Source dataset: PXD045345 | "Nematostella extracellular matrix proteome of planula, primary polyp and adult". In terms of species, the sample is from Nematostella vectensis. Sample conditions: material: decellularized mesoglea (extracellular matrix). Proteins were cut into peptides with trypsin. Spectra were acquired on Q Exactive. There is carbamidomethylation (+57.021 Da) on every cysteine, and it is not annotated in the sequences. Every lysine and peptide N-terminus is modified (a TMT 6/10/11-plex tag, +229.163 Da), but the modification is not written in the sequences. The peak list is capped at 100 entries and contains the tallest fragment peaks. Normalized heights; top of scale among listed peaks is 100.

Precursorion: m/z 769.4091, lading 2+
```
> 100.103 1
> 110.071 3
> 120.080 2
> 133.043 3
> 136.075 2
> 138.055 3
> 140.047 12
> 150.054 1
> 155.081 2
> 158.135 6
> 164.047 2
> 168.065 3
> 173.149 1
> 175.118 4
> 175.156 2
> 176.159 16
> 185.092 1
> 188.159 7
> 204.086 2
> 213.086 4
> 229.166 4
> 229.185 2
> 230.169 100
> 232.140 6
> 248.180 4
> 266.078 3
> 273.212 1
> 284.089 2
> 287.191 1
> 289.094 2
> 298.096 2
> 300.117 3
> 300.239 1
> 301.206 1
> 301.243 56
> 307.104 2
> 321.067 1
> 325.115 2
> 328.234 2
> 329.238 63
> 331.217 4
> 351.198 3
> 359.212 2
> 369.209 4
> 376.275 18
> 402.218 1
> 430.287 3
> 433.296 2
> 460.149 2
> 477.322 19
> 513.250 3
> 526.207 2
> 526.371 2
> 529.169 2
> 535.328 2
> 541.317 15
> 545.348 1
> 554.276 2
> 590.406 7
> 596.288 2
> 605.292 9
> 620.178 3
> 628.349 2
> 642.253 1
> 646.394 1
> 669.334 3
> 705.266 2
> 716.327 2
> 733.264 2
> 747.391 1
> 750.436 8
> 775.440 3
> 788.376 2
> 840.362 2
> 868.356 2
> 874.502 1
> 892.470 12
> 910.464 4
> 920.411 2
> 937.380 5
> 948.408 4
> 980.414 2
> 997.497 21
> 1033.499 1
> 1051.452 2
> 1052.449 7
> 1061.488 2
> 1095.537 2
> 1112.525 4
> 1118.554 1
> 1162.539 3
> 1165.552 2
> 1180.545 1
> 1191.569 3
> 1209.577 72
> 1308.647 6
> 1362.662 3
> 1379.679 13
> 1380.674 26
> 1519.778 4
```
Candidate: VPDSCCITK (99%)
Mods: only the fixed ones
Precursor mass error: -0.6 ppm
Explained intensity: 65%
Bonds covered: 8 of 8
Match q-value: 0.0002
Source protein: Non-haem dioxygenase N-terminal domain-containing protein (NEMVEDRAFT_v1g219987, A7SZI3)
Position in protein: 371-379
Protein's organism: Nematostella vectensis
Stretches of unproven order: none
Interpreted peaks: 133.043 -> imm(C(cam)) | 185.092 -> PD-28 internal | 213.086 -> PD internal | 230.169 -> cleaved tag | 300.117 -> PDS internal | 301.243 -> a1 | 321.067 -> CC internal | 329.238 -> b1 | 376.275 -> y1 | 460.149 -> PDSC internal | 477.322 -> y2 | 541.317 -> b3 | 590.406 -> y3 | 596.288 -> y8-18(2+) | 605.292 -> y8(2+) | 620.178 -> PDSCC internal | 628.349 -> b4 | 733.264 -> PDSCCI internal | 750.436 -> y4 | 788.376 -> b5 | 910.464 -> y5 | 920.411 -> a6 | 948.408 -> b6 | 997.497 -> y6 | 1033.499 -> a7 | 1061.488 -> b7 | 1112.525 -> y7 | 1162.539 -> b8 | 1191.569 -> y8-18 | 1209.577 -> y8